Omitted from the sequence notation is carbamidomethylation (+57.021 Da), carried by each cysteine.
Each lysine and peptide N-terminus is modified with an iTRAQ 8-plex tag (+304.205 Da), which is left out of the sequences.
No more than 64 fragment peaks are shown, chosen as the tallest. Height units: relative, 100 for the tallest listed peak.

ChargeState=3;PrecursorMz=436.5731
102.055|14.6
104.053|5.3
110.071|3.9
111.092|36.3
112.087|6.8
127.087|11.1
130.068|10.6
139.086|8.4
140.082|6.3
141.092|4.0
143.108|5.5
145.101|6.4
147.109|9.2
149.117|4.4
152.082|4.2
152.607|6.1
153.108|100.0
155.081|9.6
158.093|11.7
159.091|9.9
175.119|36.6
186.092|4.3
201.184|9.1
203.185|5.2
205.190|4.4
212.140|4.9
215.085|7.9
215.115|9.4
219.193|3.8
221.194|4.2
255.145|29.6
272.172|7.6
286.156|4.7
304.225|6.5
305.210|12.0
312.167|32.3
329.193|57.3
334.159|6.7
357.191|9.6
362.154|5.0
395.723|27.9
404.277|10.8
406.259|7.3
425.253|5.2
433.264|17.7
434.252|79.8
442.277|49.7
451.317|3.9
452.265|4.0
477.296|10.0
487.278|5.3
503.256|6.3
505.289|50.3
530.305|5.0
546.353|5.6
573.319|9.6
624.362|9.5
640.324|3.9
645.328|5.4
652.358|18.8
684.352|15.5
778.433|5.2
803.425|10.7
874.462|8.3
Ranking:
1. EAFT[-18.0106]MIGPR | probable
Mass error: -2.7 ppm
Share of listed intensity explained: 55%
Backbone bonds with an ion: 8 of 8
Protein: Complement factor H (CFH, A0A452FF76)
Taxon: Capra hircus
Neutral mass: 1306.697 Da
Peaks accounted for:
  434.252 b1
  329.193 y3
  505.289 b2
  442.277 y4
  175.119 y1
  312.167 y3-NH3
  255.145 y2-NH3
  652.358 b3
  102.055 immonium E
  158.093 y1-NH3
  127.087 int. GP-CO
  803.425 y7
  477.296 a2
  155.081 int. GP
  573.319 y5
  624.362 a3
  874.462 y8
  215.085 int. T[-18.0106]M
  272.172 y2
  406.259 a1
  112.087 immonium R-NH3
  104.053 immonium M
  487.278 b2-H2O
  425.253 y4-NH3
  362.154 int. FT[-18.0106]M

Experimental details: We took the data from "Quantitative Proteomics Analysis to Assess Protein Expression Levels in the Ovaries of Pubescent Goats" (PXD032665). Source organism: Capra hircus. Digestion enzyme: trypsin. Instrument of acquisition: Q Exactive HF.